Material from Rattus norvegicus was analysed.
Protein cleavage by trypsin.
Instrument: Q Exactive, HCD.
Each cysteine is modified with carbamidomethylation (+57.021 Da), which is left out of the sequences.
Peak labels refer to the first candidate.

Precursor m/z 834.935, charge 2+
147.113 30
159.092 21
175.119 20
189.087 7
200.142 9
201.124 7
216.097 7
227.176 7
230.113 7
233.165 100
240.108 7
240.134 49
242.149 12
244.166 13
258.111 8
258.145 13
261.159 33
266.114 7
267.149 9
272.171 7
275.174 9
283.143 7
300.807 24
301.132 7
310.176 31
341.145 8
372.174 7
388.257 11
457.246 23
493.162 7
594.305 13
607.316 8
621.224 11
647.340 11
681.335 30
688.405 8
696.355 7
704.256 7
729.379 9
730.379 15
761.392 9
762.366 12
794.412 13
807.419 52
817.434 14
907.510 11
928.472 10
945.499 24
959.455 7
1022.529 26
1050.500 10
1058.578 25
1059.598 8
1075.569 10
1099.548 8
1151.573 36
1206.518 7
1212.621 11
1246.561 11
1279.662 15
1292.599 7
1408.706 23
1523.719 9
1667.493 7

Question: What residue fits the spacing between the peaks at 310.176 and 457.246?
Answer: The step is 147.070; phenylalanine (F) has residue mass 147.068 and matches it.

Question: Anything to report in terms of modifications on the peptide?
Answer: The answer is no.

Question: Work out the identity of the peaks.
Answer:
147.113 y1
310.176 y2
457.246 y3
594.305 y4
681.335 y5
794.412 y6
907.510 y7
1022.529 y8
1151.573 y9
1279.662 y10
1408.706 y11
761.392 y12²⁺
261.159 b2
647.340 b5
762.366 b6
1075.569 b9
1212.621 b10
696.355 y11-NH3²⁺
233.165 a2
201.124 int(LS)
227.176 int(LL)
240.134 int(EK-H2O)
258.145 int(EK)

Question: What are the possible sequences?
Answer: FIEKEDLLSHFYK [near certain]

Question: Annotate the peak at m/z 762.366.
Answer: The peak at m/z 762.366 is assigned to b6, which represents the first 6 residues (FIEKED), charge 1+.

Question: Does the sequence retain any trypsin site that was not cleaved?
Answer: missed=1; after K4.

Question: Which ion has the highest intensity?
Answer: m/z 233.165 is due to a2, that is, the first 2 residues (FI), charge 1+, minus CO.